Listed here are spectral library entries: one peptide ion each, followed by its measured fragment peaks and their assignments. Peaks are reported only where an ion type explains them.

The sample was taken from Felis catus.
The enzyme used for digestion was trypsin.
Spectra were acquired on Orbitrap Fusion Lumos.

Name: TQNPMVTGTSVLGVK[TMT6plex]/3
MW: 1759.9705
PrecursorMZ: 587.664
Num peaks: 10
101.071 5 imm Q
159.076 5 int. TG
230.113 20 b2+
230.170 51 whole tag
376.275 100 y1+
475.343 21 y2+
532.365 96 y3+
572.249 7 b5+
645.449 36 y4+
671.317 17 b6+
Conf.: 0.99

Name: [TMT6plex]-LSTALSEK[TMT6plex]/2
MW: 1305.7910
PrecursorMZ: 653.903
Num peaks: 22
230.170 100 whole tag
315.259 14 a1+
343.254 42 b1+
376.275 42 y1+
402.290 4 a2+
430.286 14 b2+
487.309 5 y2-H2O+
503.337 6 a3+
505.318 11 y2+
513.323 4 b3-H2O+
531.334 18 b3+
574.372 7 a4+
592.350 32 y3+
602.370 26 b4+
644.897 19 precursor-H2O++
705.435 17 y4+
715.455 26 b5+
776.472 17 y5+
802.487 11 b6+
877.517 15 y6+
931.529 14 b7+
964.550 48 y7+
Conf.: 0.99

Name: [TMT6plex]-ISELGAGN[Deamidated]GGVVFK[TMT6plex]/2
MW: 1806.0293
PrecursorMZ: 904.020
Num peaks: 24
120.081 10 imm F
230.170 100 whole tag
315.260 14 a1+
343.254 22 b1+
376.276 59 y1+
430.287 10 b2+
523.345 24 y2+
531.333 8 a3+
559.330 39 b3+
622.415 20 y3+
672.414 20 b4+
729.436 20 b5+
800.467 11 b6+
835.525 65 y6+
857.499 8 b7+
895.023 20 precursor-H2O++
950.552 15 y7+
972.524 53 b8+
1007.575 16 y8+
1086.567 11 b10+
1135.635 20 y10+
1185.644 10 b11+
1248.717 8 y11+
1464.794 18 y13+
Conf.: 0.99